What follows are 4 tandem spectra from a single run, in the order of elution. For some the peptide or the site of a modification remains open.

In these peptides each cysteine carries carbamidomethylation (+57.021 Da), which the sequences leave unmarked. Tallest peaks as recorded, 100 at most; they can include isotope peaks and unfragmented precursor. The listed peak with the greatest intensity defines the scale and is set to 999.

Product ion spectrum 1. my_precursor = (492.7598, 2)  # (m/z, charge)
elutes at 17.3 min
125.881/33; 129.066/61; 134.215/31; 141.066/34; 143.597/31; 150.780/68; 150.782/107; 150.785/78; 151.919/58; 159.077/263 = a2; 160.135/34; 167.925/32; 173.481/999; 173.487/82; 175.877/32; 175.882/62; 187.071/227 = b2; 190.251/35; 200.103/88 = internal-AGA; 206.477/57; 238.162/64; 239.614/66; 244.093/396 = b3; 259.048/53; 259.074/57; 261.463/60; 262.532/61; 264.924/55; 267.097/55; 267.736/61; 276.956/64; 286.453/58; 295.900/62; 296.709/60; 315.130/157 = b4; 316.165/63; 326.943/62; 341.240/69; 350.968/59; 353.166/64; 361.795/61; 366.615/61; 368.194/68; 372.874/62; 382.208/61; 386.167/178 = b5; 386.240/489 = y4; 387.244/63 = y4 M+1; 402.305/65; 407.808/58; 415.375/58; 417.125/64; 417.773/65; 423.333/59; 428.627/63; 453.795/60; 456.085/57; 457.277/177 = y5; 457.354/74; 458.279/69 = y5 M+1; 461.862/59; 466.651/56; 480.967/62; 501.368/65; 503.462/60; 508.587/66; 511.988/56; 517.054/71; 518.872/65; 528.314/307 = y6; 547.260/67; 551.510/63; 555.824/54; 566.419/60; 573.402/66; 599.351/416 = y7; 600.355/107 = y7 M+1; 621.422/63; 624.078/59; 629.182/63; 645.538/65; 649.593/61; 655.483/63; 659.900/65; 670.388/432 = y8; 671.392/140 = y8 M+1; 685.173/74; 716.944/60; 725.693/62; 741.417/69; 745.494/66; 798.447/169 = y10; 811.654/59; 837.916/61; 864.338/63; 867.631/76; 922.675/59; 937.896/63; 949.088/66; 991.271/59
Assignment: DAGAAAAAPAAK
Estimated probability: 0.99
Precursor mass error: +1.5 ppm; Bonds covered: 7 of 11

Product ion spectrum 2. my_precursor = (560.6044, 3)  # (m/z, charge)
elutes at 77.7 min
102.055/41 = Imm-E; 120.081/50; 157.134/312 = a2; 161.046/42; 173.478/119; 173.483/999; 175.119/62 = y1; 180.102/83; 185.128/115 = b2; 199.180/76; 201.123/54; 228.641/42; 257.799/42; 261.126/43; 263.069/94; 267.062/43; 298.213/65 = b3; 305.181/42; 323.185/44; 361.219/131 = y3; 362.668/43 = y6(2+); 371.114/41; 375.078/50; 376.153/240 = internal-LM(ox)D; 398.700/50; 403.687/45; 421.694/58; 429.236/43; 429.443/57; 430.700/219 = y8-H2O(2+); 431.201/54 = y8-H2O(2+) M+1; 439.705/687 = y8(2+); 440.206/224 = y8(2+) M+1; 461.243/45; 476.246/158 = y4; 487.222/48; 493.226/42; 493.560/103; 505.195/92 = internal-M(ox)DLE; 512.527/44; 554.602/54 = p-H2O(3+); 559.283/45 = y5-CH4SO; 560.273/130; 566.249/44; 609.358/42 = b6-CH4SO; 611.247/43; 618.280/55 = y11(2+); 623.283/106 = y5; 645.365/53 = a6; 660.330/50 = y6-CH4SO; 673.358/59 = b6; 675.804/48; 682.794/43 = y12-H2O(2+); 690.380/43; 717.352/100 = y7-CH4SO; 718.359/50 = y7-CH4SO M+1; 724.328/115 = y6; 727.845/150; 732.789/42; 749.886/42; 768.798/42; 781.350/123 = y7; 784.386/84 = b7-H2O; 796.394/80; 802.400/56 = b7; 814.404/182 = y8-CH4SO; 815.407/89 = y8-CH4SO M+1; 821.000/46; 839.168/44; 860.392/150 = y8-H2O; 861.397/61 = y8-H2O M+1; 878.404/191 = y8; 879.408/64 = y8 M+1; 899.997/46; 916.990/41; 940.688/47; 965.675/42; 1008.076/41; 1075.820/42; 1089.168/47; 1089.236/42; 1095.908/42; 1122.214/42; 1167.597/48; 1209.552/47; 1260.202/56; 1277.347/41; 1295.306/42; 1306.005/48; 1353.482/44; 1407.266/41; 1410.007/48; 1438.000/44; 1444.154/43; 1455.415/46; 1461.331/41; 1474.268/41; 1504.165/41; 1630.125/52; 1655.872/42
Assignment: AILM(ox)DLEPGTM(ox)DSVR
Estimated probability: 0.99
Precursor mass error: +0.5 ppm; Bonds covered: 11 of 14

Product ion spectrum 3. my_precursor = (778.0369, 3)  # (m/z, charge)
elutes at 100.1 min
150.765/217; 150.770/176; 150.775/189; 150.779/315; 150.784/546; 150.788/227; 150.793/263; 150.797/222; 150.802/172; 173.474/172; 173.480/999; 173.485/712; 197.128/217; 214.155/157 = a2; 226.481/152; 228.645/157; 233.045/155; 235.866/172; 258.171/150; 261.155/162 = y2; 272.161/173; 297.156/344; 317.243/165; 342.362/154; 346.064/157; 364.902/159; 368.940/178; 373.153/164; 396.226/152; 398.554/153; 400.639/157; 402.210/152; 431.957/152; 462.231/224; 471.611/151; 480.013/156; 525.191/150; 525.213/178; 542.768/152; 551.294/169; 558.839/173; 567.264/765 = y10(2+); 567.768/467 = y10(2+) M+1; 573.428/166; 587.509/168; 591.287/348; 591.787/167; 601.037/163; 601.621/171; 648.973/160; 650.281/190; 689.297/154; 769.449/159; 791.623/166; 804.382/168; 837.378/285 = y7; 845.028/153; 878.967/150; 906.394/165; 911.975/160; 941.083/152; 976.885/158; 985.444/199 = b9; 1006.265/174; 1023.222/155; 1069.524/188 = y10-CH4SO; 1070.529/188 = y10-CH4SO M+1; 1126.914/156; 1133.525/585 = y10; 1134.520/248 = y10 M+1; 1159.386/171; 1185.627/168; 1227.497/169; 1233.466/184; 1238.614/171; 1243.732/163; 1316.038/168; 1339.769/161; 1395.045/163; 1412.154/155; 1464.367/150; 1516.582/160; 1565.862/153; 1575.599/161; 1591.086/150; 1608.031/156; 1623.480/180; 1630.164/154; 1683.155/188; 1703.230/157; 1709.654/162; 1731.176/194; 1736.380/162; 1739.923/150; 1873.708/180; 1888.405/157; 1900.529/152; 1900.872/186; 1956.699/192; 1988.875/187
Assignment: QIGM(ox)FSFTGLTPAQVDNM(ox)TNK
Estimated probability: 0.60
Other contenders: none of these (confidence 0.40)

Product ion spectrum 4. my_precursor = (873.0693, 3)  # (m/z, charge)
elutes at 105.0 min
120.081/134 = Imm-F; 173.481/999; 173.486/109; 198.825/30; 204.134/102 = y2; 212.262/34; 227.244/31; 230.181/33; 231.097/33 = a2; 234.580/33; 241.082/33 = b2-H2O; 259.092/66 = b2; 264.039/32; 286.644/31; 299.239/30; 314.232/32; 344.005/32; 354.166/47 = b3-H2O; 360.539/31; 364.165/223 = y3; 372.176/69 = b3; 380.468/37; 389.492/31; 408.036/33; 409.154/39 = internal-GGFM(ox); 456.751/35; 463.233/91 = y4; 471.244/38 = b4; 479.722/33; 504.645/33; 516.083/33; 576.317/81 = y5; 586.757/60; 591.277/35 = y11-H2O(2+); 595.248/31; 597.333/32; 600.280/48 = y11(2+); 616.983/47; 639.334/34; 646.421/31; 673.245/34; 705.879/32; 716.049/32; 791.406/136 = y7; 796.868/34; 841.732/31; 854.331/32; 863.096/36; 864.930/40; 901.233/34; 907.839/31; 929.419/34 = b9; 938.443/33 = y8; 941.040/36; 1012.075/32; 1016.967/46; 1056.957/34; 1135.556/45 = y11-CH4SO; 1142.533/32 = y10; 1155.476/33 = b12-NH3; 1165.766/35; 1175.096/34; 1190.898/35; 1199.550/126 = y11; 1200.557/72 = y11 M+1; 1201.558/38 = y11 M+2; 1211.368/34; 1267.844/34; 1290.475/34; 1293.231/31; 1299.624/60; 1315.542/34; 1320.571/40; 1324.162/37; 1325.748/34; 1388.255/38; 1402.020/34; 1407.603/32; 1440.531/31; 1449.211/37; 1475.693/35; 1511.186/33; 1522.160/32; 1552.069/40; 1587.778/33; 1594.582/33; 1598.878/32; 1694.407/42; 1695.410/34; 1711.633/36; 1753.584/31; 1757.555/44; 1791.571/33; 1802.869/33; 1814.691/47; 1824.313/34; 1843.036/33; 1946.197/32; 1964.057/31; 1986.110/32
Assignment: EELVDTNGAGDAFVGGFM(ox)SQLVCGK
Estimated probability: 0.99
Precursor mass error: +0.9 ppm; Bonds covered: 12 of 24

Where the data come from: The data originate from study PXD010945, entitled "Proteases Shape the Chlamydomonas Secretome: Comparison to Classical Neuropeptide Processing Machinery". The specimen is from Chlamydomonas reinhardtii. Soluble secretome of mating Chlamydomonas reinhardtii gametes (plus and minus mixed) was analysed to find proteases and cleaved extracellular matrix proteins such as pherophorins. Proteins were fractionated by SDS-PAGE gel slices and identified by LC-MS/MS. Runs are replicate secretome preparations without a comparison between conditions. Enzyme used for proteolysis: trypsin. The instrument was Orbitrap Fusion, and the fragmentation method was HCD.